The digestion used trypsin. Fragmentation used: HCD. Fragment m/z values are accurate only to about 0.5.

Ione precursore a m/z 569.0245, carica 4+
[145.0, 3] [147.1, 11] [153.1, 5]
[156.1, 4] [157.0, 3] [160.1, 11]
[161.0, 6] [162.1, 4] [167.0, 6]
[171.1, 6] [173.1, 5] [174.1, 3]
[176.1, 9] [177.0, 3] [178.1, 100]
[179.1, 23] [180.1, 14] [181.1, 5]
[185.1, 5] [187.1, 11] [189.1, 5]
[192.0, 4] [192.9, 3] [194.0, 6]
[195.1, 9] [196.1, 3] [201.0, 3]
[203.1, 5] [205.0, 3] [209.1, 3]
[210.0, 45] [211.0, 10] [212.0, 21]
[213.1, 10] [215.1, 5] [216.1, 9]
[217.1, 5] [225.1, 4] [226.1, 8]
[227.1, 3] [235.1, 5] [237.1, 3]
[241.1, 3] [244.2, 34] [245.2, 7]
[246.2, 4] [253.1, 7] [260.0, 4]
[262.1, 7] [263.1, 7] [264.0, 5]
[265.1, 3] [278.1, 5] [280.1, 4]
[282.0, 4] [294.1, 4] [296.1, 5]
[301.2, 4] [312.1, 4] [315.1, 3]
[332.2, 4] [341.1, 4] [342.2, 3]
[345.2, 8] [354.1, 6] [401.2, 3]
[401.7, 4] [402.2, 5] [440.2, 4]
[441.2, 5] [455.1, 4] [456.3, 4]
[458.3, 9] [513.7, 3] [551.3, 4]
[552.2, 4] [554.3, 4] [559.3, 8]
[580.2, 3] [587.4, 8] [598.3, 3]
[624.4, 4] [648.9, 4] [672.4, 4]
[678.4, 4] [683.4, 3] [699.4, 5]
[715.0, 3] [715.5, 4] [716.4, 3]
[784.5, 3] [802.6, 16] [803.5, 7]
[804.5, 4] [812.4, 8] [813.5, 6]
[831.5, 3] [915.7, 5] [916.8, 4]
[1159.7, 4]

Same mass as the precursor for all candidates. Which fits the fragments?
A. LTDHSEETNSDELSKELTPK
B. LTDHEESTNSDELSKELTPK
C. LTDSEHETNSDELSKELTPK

LTDHSEETNSDELSKELTPK, choice A. Matched b and y ions: 20 for A, 16 for B and 18 for C.

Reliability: almost certain, 99%
Interpreted peaks:
147.1: y1
187.1: a2
215.1: b2
226.1: y2-H2O
244.2: y2
345.2: y3
458.3: y4
554.3: b5
587.4: y5
683.4: b6
715.5: y6
802.6: y7
803.5: y7 isotope
812.4: b7
915.7: y8
916.8: y8 isotope
1159.7: y10